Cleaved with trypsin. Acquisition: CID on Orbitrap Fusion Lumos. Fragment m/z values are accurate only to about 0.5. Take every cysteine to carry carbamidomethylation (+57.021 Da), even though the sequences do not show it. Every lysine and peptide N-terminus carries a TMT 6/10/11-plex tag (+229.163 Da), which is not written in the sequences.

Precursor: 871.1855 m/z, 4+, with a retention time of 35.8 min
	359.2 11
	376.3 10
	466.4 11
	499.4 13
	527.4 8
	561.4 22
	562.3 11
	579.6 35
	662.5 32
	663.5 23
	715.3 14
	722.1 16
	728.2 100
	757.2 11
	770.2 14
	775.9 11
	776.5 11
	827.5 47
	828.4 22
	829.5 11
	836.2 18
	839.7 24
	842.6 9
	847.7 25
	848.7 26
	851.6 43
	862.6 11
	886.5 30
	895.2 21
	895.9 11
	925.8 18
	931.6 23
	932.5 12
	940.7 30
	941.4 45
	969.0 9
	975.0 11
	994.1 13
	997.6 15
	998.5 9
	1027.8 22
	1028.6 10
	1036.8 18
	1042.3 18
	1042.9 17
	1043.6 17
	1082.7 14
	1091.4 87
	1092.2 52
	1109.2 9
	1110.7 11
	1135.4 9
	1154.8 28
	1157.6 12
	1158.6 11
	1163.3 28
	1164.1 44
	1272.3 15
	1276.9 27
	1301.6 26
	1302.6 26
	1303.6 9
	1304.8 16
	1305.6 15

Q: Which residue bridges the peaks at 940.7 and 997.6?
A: The peaks are 56.9 apart, matching glycine (G) with residue mass 57.0.

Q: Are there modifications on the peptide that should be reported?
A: No, nothing to report.

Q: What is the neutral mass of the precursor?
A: Computed: 3480.713 Da. Method: (m/z − 1.00728) × 4.

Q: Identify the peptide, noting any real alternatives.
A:
  EPAQGDLGCGSPPHRPPAPSSPEGPDTGQK (0.99)

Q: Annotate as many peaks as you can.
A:
376.3 → y1
561.4 → y3
662.5 → y4
931.6 → y7
466.4 → y7 2+
847.7 → y15 2+
925.8 → y16 2+
994.1 → y17 2+
1091.4 → y19 2+
728.2 → y19 3+
359.2 → b1
527.4 → b3
827.5 → b6
940.7 → b7
997.6 → b8
1301.6 → b11
895.2 → b15 2+
1027.8 → b18 2+
1304.8 → b24 2+
1043.6 → y8-NH3
1110.7 → b20-H2O 2+
499.4 → a3
579.6 → y9 2+ or b9 2+
775.9 → y21 3+ or b21 3+
1157.6 → b9 or y9
1163.3 → y21 2+ or b21 2+
828.4 → b6 13C
932.5 → y7 13C
998.5 → b8 13C
1302.6 → b11 13C

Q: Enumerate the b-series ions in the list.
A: b1, b3, b6, b7, b8, b11, b15, b18 and b24.

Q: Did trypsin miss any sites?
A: No missed sites.

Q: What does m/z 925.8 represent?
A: At m/z 925.8: y16 2+, corresponding to the last 16 residues (RPPAPSSPEGPDTGQK), charge 2+.